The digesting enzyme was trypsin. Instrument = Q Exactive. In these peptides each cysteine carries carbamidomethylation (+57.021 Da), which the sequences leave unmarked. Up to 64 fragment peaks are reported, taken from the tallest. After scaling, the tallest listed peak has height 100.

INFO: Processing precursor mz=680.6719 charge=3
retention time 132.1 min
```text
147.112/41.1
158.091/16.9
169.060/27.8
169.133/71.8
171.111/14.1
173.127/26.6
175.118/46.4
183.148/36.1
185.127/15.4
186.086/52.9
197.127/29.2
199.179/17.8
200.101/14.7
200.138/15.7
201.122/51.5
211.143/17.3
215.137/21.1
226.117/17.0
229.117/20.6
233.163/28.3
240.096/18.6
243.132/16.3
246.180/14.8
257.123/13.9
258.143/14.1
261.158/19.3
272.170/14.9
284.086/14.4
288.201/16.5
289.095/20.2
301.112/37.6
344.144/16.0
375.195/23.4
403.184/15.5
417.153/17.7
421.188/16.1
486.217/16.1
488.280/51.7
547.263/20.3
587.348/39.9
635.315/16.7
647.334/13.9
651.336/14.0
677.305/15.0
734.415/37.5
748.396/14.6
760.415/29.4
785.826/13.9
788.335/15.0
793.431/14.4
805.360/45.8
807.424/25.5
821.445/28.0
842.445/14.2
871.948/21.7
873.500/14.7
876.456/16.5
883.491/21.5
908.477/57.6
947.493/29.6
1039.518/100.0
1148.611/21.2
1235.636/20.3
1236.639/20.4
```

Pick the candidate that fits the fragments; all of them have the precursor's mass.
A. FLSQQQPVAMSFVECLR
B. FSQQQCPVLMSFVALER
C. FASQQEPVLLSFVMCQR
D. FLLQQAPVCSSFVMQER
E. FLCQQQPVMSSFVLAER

The answer is FLCQQQPVMSSFVLAER, option E.

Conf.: firm, 99%
Peak labels: {"1039.518": "y9", "908.477": "y8", "488.280": "y4", "175.118": "y1", "805.360": "b6", "587.348": "y5", "734.415": "y6", "233.163": "a2", "821.445": "y7", "375.195": "y3", "1236.639": "y11 M+1", "1235.636": "y11", "261.158": "b2", "417.153": "internal-CQQ", "158.091": "y1-NH3", "421.188": "b3", "788.335": "b6-NH3", "677.305": "b5"}